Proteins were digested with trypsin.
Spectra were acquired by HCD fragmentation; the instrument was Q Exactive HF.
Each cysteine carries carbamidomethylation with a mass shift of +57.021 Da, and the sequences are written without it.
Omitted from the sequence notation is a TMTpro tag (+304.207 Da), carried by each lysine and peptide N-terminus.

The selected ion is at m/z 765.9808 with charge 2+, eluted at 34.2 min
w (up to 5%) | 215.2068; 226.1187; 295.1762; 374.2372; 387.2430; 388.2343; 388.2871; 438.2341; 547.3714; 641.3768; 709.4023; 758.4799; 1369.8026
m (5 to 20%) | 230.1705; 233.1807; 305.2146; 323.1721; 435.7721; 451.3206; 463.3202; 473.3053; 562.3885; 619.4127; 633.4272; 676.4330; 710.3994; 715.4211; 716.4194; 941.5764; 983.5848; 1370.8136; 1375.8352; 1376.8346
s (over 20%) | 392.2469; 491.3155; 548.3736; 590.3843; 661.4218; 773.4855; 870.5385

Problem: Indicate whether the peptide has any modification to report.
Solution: No, there is none to report.

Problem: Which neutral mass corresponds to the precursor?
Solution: Mass (neutral) 1529.947 Da, computed as (m/z − 1.00728) × 2.

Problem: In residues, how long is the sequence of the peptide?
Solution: A total of 10 residues.

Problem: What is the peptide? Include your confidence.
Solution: SVVAPPGAPK
Confidence in the match: 99%
Other contenders: none in contention

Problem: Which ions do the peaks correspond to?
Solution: 226.12 is PGA internal, 305.21 is tag ion, 323.17 is APPG internal, 387.24 is y5^2, 392.25 is b1, 435.77 is y6^2, 451.32 is y1, 463.32 is a2, 473.31 is b2-H2O, 491.32 is b2, 548.37 is y2, 562.39 is a3, 590.38 is b3, 619.41 is y3, 633.43 is a4, 661.42 is b4, 676.43 is y4, 758.48 is b5, 773.49 is y5, 870.54 is y6, 941.58 is y7, 983.58 is b8

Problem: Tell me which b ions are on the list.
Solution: b1, b2, b3, b4, b5 and b8.

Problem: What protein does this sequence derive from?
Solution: Eukaryotic peptide chain release factor GTP-binding subunit ERF3A (GSPT1, P15170), residues 62 to 71.

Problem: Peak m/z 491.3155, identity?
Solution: m/z 491.3155 represents b2, namely the first 2 residues (SV), charge 1+.

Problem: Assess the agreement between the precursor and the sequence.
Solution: The calculated m/z comes out at 765.9786, for an error of +2.9 ppm.